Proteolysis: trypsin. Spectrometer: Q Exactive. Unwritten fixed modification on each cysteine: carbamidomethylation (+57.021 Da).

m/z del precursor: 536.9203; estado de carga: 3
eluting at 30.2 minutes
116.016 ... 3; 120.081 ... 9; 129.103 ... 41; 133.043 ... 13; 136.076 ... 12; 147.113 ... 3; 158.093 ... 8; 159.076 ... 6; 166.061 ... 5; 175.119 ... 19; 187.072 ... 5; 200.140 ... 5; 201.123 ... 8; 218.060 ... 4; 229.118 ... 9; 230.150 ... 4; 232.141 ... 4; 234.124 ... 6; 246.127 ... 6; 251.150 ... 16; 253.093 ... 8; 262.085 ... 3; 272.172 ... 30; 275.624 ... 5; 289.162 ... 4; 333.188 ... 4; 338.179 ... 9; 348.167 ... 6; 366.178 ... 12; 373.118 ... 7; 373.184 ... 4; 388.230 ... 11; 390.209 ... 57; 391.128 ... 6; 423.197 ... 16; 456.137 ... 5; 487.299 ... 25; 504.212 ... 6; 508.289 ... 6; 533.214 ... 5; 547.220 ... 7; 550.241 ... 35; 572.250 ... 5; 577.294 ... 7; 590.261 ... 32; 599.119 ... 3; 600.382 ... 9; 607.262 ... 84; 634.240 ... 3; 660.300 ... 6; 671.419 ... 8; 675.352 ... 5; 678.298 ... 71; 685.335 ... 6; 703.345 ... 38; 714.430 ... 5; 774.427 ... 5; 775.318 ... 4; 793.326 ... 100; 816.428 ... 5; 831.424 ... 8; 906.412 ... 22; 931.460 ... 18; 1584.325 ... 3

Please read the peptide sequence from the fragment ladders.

The precursor is at m/z 536.9203, its charge is 3+, and its neutral mass is 1607.739 Da.

Take water plus a proton (19.018) as the start and read the y series from the C-terminus:
y1 175.119: +156.101 = R
y2 232.141: +57.022 = G
y3 333.188: +101.047 = T
y4 390.209: +57.021 = G
y5 550.241: +160.032 = C(+57.02)
y6 607.262: +57.021 = G
y7 678.298: +71.036 = A
y8 793.326: +115.028 = D
y9 906.412: +113.086 = L/I
What remains between the final y ion and the whole peptide (MH+)? 702.33 = a stretch of undetermined residues

b series, N-terminal residue first, counted from a proton (1.007):
b2 200.140: +199.133 = a mass that would fit A + K
b(n) 590.261: +390.121 = a stretch of undetermined residues
b(n) 703.345: +113.084 = L/I
b(n) 816.428: +113.083 = L/I
b(n) 931.460: +115.032 = D

These singly charged ions give only part of the sequence: <199.133><390.121>LLDAGCGTGR. Any L could be I.

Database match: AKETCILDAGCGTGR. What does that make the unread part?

AK accounts for the 199.133 gap (calc. 199.132).
ETC[Carbamidomethyl] accounts for the 390.121 gap (calc. 390.121).
Total: 1607.740 Da calculated, 1607.739 Da from the precursor.

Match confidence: 98%
Identified fragments: 133.04 [immonium C(cam)], 158.09 [y1-NH3], 159.08 [internal-GT], 175.12 [y1], 187.07 [internal-DA], 200.14 [b2], 201.12 [internal-LD-CO], 218.06 [internal-GC], 229.12 [internal-LD], 232.14 [y2], 262.09 [internal-TC], 275.62 [y5 2+], 333.19 [y3], 373.12 [internal-ETC-H2O], 373.18 [y4-NH3], 390.21 [y4], 391.13 [internal-ETC], 504.21 [internal-ETCI], 533.21 [y5-NH3], 550.24 [y5], 572.25 [b5-H2O], 590.26 [b5], 607.26 [y6], 675.35 [a6], 678.30 [y7], 685.34 [b6-H2O], 703.35 [b6], 775.32 [y8-H2O], 793.33 [y8], 816.43 [b7], 906.41 [y9], 931.46 [b8]